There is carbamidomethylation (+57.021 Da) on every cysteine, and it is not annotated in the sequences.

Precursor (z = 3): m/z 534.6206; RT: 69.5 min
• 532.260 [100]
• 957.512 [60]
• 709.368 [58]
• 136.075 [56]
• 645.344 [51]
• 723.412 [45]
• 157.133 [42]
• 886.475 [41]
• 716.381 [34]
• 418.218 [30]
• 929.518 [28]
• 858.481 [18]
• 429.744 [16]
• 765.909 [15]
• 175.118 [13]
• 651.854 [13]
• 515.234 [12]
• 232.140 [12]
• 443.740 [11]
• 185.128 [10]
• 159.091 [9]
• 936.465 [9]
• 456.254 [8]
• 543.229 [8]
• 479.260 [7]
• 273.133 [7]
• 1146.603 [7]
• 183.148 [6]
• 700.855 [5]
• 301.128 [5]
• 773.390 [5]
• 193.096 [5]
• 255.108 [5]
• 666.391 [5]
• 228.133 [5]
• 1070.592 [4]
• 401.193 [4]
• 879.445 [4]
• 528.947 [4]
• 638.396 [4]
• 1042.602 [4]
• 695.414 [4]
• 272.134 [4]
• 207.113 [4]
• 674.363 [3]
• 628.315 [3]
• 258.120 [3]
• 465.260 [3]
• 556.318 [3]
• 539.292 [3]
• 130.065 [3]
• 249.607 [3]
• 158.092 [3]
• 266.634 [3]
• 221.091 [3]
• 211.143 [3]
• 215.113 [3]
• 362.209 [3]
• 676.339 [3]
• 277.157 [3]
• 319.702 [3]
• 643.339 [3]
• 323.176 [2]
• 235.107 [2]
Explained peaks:
mz,ion
175.118,y1 +R
232.140,y2 +G
418.218,y3 +W
532.260,y4 +N
266.634,y4^2
645.344,y5 +I
323.176,y5^2
716.381,y6 +A
879.445,y7 +Y
936.465,y8 +G
1146.603,y10 +PL
651.854,y11^2 +R
709.368,y12^2 +D
765.909,y13^2 +L
185.128,b2 +AL
456.254,b4 +DR
277.157,b5^2 +P
666.391,b6 +L
723.412,b7 +G
362.209,b7^2
886.475,b8 +Y
443.740,b8^2
957.512,b9 +A
479.260,b9^2
1070.592,b10 +I
158.092,y1-NH3
215.113,y2-NH3
401.193,y3-NH3
515.234,y4-NH3
258.120,y4-NH3^2
628.315,y5-NH3
643.339,y11-NH3^2
700.855,y12-NH3^2
157.133,a2
638.396,a6
695.414,a7
858.481,a8
929.518,a9
1042.602,a10
528.947,precursor-NH3^3
183.148,int. PL-CO
193.096,int. GY-CO
207.113,int. YA-CO
211.143,int. PL
221.091,int. GY
228.133,int. IN
235.107,int. YA
272.134,int. DR
273.133,int. NW-CO
301.128,int. NW
136.075,immonium Y
159.091,immonium W
Sequences that fit:
1) ALDRPLGYAINWGR | secure, 99%
Modifications: none
Molecular formula: C73H112N22O19
Theoretical neutral mass: 1600.8474 Da
Mass error: -4.6 ppm
Share of listed intensity explained: 93%
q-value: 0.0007
Measured neutral mass: 1600.840 Da

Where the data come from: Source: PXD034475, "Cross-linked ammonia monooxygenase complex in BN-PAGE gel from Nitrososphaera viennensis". Material from Nitrososphaera viennensis EN76 was analysed. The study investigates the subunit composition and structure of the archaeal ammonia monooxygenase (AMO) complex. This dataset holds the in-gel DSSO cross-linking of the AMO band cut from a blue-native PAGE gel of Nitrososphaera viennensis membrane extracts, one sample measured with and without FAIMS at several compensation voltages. Conditions of this sample: strain: EN76; material: membrane protein complex (ammonia monooxygenase band); treatment: DSSO cross-linking; medium: freshwater medium with ammonium chloride and pyruvate, continuous culture; extract: DDM membrane extract, BN-PAGE band 7. enzyme=trypsin. Data were collected with HCD fragmentation on Q Exactive HF.